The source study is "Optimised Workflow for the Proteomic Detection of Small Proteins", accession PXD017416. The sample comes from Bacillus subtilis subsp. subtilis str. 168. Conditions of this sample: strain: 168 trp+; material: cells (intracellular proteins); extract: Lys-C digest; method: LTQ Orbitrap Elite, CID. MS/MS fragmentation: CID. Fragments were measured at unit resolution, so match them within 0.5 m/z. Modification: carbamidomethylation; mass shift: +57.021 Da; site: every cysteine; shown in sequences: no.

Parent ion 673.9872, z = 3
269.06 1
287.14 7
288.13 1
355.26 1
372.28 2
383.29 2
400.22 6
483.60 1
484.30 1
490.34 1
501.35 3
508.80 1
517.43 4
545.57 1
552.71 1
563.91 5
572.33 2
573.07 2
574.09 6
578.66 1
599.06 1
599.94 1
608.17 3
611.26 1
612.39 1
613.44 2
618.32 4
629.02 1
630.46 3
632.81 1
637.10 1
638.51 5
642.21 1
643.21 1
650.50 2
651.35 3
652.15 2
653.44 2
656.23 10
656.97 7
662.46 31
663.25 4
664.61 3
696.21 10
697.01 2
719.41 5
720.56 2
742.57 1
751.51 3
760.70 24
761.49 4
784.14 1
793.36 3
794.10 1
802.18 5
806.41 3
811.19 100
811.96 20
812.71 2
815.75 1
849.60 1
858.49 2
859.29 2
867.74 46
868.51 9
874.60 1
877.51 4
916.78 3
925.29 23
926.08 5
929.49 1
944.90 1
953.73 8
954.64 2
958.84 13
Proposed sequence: NGDITEDELRASTEDVQK
Probability: 99%
Modified residues: none
Elemental formula: C81H134N24O36
Bonds covered: 13 of 17
Measured neutral mass: 2018.940 Da
Stretches of unproven order: E14-K18
Assigned peaks:
| m/z | ion |
|---|---|
| 811.19 | y14++ |
| 867.74 | y15++ |
| 760.70 | y13++ |
| 925.29 | y16++ |
| 696.21 | y12++ |
| 953.73 | y17++ |
| 287.14 | b3 |
| 400.22 | b4 |
| 574.09 | y10++ |
| 638.51 | y11++ |
| 719.41 | y6 |
| 517.43 | y9++ |
| 877.51 | y8 |
| 618.32 | y5 |
| 806.41 | y7 |
| 651.35 | b12++ |
| 501.35 | b5 |
| 572.33 | b10++ |
| 720.56 | y6 M+1 |